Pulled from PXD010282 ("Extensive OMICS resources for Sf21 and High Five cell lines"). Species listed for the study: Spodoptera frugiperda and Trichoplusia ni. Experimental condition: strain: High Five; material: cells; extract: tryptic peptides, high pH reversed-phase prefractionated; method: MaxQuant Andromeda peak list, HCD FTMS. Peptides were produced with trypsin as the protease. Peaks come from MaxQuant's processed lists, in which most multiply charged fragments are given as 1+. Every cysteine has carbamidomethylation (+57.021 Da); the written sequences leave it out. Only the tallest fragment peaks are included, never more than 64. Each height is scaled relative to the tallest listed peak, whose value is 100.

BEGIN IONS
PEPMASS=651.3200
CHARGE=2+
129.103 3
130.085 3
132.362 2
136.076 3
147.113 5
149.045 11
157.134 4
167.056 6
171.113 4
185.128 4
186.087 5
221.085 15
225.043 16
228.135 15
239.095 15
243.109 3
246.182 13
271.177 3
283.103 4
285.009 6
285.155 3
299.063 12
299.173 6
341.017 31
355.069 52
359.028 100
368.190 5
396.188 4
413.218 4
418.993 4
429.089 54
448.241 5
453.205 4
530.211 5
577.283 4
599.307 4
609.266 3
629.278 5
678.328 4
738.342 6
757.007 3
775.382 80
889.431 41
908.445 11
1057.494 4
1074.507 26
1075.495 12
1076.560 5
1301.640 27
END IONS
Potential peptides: {"[Carbamyl]-ALGQNPTESDVK": "moderate"}
Fragment annotation:
y7	775.382
y8	889.431
prec	1301.640
y10	1074.507
b2	228.135
y2	246.182
LGQ internal	299.173
y1	147.113
PTESD internal	530.211
y4	448.241
PTESDV internal	629.278
y6	678.328
y10-NH3	1057.494
b4	413.218
y5	577.283
b4-NH3	396.188
b3	285.155
y1-H2O	129.103
y1-NH3	130.085